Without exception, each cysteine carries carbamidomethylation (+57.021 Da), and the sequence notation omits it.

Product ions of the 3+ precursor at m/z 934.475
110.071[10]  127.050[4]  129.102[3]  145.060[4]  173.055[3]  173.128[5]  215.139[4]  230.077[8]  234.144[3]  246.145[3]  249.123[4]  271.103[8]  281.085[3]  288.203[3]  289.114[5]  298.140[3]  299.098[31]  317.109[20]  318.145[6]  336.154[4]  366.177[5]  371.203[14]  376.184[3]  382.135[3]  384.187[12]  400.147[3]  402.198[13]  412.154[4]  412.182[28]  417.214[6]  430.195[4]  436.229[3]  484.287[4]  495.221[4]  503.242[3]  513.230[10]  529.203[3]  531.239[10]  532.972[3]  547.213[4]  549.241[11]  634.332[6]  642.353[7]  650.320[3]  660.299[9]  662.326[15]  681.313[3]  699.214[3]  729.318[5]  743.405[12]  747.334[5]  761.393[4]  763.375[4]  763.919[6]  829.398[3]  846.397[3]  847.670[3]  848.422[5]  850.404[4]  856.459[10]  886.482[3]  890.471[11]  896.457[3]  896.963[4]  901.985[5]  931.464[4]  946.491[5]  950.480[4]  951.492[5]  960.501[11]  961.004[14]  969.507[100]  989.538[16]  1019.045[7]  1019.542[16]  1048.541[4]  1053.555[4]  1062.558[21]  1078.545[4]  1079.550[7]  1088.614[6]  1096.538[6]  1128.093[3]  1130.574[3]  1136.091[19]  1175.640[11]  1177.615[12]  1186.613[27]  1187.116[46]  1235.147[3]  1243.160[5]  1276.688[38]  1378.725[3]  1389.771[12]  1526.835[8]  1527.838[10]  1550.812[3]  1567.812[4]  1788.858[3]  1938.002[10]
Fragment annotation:
y2: 234.144
y3: 371.203
y4: 484.287
y6: 642.353
y7: 743.405
y8: 890.471
y9: 989.538
y10: 1088.614
y11: 1175.640
y12: 1276.688
y13: 1389.771
y14: 1526.835
y14^2: 763.919
y16^2: 856.459
y18: 1938.002
y18^2: 969.507
y19^2: 1019.045
y20^2: 1062.558
y21^2: 1136.091
y22^2: 1186.613
y23^2: 1243.160
b2: 173.055
b3: 230.077
b4: 317.109
b5: 430.195
b6: 531.239
y1-H2O: 129.102
y18-H2O^2: 960.501
y20-H2O^2: 1053.555
y22-H2O^2: 1177.615
b4-H2O: 299.098
b5-H2O: 412.182
b6-H2O: 513.230
b7-H2O: 660.299
b8-H2O: 747.334
b9-H2O: 846.397
a2: 145.060
a4: 289.114
a5: 402.198
a6: 503.242
int(IT): 215.139
int(TF): 249.123
int(TFS-H2O): 318.145
int(TFS): 336.154
int(GQHI): 436.229
int(PEGQH): 549.241
int(PEGQHI): 662.326
immonium H: 110.071
y18-H2O^2 M+1: 961.004
y19^2 M+1: 1019.542
y22^2 M+1: 1187.116
y14 M+1: 1527.838
Rank 1: N(+0.98)GGSITFSVPEGQHITSVVFTGTLHSK (high, 99%)
Monoisotopic mass: 2800.4032 Da; Matched intensity: 77%; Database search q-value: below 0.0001; Measured neutral mass: 2800.403 Da; Order taken from the database: N1-G2, P10-E11, G12-Q13, G22-T23, S26-K27

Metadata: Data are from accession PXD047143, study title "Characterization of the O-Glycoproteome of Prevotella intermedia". Sample organism: Prevotella intermedia ATCC 25611 = DSM 20706. Experimental condition: strain: ATCC 25611. Peptides were produced with trypsin as the protease. Instrument for these spectra: Orbitrap Fusion Lumos.